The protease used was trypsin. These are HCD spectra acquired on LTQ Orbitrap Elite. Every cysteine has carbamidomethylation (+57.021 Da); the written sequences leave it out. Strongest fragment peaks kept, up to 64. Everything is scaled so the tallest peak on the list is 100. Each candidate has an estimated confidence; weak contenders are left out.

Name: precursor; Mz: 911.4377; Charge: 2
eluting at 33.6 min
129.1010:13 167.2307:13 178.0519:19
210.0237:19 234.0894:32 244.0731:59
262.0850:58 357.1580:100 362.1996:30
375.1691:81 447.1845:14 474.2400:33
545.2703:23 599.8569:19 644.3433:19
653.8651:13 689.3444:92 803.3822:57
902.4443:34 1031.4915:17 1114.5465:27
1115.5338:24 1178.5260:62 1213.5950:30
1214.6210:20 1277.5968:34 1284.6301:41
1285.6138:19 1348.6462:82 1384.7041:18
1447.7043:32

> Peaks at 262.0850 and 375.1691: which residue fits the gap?
For a gap of 113.0841, the match is leucine or isoleucine (L/I), with residue mass 113.0841.

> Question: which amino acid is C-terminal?
K = lysine.

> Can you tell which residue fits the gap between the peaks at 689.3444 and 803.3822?
The residue mass of asparagine (N) is 114.0429, which matches the gap of 114.0378.

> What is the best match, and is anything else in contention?
CTIVAVM[Oxidation]EVNPTETNK
Probability: 99%
Close rivals: -

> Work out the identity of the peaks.
  129.1010 y1-H2O
  234.0894 a2
  244.0731 b2-H2O
  262.0850 b2
  357.1580 b3-H2O
  362.1996 y3
  375.1691 b3
  474.2400 b4
  545.2703 b5
  644.3433 b6
  689.3444 y6
  803.3822 y7
  902.4443 y8
  1031.4915 y9
  1115.5338 b10-H2O
  1178.5260 y10
  1213.5950 y11-CH4SO
  1277.5968 y11
  1284.6301 y12-CH4SO
  1348.6462 y12
  1447.7043 y13

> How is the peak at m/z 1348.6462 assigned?
Peak m/z 1348.6462 -> y12: the last 12 residues (AVMEVNPTETNK), charge 1+.